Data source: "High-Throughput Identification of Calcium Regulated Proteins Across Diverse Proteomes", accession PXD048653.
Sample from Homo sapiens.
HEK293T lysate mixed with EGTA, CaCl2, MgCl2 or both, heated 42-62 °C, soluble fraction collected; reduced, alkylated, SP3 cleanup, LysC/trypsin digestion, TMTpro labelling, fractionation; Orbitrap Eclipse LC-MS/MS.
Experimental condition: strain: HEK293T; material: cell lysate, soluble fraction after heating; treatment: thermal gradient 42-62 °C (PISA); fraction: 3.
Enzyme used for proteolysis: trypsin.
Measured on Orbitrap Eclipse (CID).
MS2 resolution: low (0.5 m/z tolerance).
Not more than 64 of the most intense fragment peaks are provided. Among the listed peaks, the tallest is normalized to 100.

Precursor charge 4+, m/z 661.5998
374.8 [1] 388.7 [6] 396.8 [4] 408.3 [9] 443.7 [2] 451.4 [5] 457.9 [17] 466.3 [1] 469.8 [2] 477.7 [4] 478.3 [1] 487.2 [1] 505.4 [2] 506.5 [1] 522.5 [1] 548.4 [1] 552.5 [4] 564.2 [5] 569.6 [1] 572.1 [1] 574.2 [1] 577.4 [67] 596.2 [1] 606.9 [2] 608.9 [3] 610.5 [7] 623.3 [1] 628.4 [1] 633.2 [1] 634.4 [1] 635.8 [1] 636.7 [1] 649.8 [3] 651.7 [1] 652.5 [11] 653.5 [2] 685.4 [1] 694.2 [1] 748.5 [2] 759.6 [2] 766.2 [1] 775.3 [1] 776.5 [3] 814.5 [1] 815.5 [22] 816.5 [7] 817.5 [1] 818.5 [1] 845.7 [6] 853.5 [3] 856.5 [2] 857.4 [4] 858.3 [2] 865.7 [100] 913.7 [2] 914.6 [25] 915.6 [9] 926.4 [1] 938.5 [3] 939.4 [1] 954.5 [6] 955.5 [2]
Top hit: [TMTpro]-SIFYVPDMK[TMTpro]PSM[Oxidation]FDVSR
Match confidence: probable, 90%
Lower-ranked matches: [TMTpro]-SIFYVPDM[Oxidation]K[TMTpro]PSMFDVSR, outside chance, 10%
Too few site-determining ions to place the modification firmly.
Mods: a TMTpro tag on the N-terminus, a TMTpro tag on K9 and oxidation on M12
Elemental formula: C108[13C]14H189N23[15N]4O33S2
Monoisotopic mass: 2642.3734 Da
Precursor mass error: -1.2 ppm
Matched intensity: 75%
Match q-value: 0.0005
From protein: Heat shock protein 75 kDa, mitochondrial (TRAP1, Q12931)
Taxon: Homo sapiens
Neutral mass: 2642.370 Da
Residues whose order the peaks leave open: S1-F3, P6-K9, S11-R17
Marked peaks (best match):
y7 857.4
y8 954.5
y8^2 477.7
y12^2 865.7
y12^3 577.4
b3 652.5
b4 815.5
b4^2 408.3
b5 914.6
b5^2 457.9
b9^2 845.7
b3 M+1 653.5
b4 M+1 816.5
y7 M+1 858.3
b5 M+1 915.6
y8 M+1 955.5